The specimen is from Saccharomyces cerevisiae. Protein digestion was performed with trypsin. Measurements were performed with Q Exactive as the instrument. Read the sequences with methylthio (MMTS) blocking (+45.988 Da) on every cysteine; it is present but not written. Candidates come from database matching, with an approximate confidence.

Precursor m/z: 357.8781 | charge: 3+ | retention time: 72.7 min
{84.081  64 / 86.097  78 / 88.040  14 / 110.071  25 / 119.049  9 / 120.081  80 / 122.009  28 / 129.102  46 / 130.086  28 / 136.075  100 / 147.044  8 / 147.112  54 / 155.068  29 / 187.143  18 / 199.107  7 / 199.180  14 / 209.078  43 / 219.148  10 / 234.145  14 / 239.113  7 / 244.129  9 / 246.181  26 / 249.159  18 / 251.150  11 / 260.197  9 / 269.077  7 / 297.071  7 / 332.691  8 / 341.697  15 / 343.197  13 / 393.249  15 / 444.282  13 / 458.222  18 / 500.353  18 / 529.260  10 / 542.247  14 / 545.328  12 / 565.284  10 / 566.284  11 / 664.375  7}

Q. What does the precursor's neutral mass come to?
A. By the relation M = (m/z − 1.00728) × 3, M is 1070.612 Da.

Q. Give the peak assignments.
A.
y1 +K: 147.112
y2 +S: 234.145
y4 +PI: 444.282
y5 +T: 545.328
y6^2 +H: 341.697
y1-H2O: 129.102
y1-NH3: 130.086
y6-H2O: 664.375
y6-H2O^2: 332.691
a2: 249.159
int(TP): 199.107
int(HT): 239.113
int(LH): 251.150
imm K-NH3: 84.081
imm L/I: 86.097
imm H: 110.071
imm Y: 136.075

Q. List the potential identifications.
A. YLLHTPISK
Chance of being right: 99%

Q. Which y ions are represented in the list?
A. y1, y2, y4, y5 and y6.

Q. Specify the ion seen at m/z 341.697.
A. The ion y6^2 gives the peak at m/z 341.697; it corresponds to the last 6 residues (HTPISK), charge 2+.

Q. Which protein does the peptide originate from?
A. Very long-chain fatty acid transport protein (FAT1, P38225), residues 351 to 359.